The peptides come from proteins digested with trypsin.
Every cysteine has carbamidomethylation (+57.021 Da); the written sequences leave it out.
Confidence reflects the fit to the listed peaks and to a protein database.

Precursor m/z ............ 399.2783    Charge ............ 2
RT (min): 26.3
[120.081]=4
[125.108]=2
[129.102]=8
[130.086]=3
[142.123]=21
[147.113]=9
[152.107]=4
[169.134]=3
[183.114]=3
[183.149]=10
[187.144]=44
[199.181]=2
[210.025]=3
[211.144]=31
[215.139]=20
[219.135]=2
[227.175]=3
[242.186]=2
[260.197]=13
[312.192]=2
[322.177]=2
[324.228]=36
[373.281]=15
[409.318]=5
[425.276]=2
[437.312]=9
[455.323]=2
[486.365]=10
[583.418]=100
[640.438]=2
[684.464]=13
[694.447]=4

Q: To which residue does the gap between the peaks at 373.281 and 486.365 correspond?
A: The residue mass of leucine or isoleucine (L/I) is 113.084, which matches the gap of 113.084.

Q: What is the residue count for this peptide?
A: Length: 7 residues.

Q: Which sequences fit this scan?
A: ITPLILK (confidence 0.99)

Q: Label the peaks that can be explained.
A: y_5+ at 583.42; a_2+ at 187.14; int PLI at 324.23; int PL at 211.14; b_2+ at 215.14; y_3+ at 373.28; y_6+ at 684.46; y_2+ at 260.20; y_4+ at 486.37; int PL-CO at 183.15; int PLIL at 437.31; y_1+ at 147.11; y_1-H2O+ at 129.10; y_1-NH3+ at 130.09; int LI at 227.18; b_3+ at 312.19; b_4+ at 425.28; int LI-CO at 199.18; y_2-H2O+ at 242.19